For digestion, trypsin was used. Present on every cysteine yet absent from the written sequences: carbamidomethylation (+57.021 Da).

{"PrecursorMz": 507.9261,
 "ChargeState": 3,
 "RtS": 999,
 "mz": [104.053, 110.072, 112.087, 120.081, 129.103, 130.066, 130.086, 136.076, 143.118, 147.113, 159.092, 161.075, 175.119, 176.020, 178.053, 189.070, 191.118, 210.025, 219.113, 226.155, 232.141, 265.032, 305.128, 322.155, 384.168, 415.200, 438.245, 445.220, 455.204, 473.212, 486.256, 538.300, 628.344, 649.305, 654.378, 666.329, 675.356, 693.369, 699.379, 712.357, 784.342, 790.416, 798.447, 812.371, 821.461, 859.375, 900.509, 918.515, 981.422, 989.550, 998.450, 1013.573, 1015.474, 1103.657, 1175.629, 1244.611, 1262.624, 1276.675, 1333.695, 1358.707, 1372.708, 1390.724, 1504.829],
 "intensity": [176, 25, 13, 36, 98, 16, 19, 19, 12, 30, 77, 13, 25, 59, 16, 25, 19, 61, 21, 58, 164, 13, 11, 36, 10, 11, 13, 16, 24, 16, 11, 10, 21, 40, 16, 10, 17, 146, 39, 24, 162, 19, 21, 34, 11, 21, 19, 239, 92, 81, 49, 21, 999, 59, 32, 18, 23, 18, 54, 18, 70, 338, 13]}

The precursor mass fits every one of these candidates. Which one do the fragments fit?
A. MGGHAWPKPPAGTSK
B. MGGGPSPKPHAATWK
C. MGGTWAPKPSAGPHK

Answer: C

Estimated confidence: 99%
Interpreted peaks:
147.113 y1
191.118 y3++
438.245 y4
693.369 y7
821.461 y8
918.515 y9
989.550 y10
1175.629 y11
1276.675 y12
1333.695 y13
1390.724 y14
189.070 b2
415.200 b8++
129.103 y1-H2O
130.086 y1-NH3
675.356 y7-H2O
900.509 y9-H2O
1372.708 y14-H2O
812.371 b8-NH3
161.075 a2
538.300 internal PKPSAG
104.053 immonium M
110.072 immonium H
159.092 immonium W